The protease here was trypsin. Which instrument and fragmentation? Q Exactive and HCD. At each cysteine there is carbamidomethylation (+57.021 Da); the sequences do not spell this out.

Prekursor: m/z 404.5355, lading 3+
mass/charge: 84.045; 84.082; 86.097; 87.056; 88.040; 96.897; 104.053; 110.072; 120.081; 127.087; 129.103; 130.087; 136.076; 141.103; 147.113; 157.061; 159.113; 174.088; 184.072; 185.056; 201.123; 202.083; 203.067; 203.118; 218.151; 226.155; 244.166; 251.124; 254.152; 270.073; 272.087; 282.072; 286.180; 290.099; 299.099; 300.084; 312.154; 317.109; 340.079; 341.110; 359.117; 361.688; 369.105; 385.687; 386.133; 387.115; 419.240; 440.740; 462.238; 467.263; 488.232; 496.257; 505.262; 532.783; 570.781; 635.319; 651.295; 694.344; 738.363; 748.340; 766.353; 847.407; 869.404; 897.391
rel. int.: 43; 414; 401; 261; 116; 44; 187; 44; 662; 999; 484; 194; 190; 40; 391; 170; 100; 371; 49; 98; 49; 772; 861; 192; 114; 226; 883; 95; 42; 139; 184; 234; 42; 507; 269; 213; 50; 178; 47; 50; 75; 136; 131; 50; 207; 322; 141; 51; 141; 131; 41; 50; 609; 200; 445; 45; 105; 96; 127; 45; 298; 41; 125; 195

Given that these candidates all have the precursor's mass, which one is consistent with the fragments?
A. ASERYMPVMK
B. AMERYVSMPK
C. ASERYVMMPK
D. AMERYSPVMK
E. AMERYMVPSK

B fits best. The b and y ions that match come to 2 for A, 8 for B, 3 for C, 6 for D and 6 for E.

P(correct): 0.99
Fragment matches: imm. E-H2O 84.045; imm. K-NH3 84.082; imm. M 104.053; y1-H2O 129.103; y1-NH3 130.087; imm. Y 136.076; y1 147.113; y2-H2O 226.155; y2 244.166; int. RYV 419.240; y7^2 440.740; y4 462.238; b4 488.232; y8-H2O^2 496.257; y8^2 505.262; y9^2 570.781; b5 651.295